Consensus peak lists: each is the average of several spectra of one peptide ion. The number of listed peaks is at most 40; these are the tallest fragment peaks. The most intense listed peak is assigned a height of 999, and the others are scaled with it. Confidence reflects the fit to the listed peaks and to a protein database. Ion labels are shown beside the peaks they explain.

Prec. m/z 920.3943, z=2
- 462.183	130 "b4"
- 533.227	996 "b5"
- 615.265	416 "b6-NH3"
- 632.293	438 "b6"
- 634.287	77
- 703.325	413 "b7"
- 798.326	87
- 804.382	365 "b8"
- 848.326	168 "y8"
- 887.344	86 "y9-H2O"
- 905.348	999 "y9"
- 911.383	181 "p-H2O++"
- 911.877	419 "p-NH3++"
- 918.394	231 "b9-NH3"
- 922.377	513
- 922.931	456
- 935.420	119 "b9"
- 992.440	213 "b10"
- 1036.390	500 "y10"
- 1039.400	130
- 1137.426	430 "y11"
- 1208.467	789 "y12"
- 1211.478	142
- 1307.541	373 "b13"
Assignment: AFENAVATMGGEEDGDAR
Reliability: good
Molecular formula: C74H114N22O31S
Matched intensity: 84%

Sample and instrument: Taxon: Zea mays. Fragmentation by CID.